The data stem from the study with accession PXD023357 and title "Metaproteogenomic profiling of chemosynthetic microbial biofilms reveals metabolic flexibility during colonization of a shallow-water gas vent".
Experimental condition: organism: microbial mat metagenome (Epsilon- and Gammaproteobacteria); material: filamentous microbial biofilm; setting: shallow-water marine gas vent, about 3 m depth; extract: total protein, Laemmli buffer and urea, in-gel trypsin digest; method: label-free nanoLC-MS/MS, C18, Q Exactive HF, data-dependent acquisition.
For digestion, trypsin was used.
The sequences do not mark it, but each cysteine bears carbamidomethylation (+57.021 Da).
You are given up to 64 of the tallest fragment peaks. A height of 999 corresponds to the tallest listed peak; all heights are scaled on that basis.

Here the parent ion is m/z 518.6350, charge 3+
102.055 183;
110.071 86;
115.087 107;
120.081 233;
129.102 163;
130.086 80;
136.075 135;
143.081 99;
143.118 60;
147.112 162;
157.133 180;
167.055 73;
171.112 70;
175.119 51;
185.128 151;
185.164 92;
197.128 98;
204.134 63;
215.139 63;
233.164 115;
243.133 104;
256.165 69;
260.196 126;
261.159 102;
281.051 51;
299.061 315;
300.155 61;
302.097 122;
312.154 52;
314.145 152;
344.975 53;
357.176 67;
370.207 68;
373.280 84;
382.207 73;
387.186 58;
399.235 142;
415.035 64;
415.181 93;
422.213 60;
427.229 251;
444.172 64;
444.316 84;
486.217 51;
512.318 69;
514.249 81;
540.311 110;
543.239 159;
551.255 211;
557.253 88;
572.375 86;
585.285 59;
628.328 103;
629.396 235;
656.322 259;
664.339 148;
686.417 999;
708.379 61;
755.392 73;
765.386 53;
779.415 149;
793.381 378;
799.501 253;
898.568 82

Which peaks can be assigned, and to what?
y1+ 147.112 | y2+ 260.196 | y3+ 373.280 | y4+ 444.316 | y6+ 572.375 | y7+ 629.396 | y8+ 686.417 | y9+ 799.501 | y10+ 898.568 | b2+ 143.081 | b4+ 357.176 | b5+ 486.217 | b6+ 543.239 | b7+ 656.322 | b8+ 755.392 | y1-H2O+ 129.102 | y1-NH3+ 130.086 | a2+ 115.087 | a7+ 628.328 | internal AAL 256.165 | internal EGI 300.155 | internal DEG 302.097 | internal AVDE 415.181 | Imm-E 102.055

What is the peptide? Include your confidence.
AAVDEGIVIGGGAALIK, 99%

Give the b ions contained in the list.
b2, b4, b5, b6, b7 and b8.

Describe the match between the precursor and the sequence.
A theoretical m/z of 518.6348 puts the error at +0.5 ppm.

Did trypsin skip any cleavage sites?
No.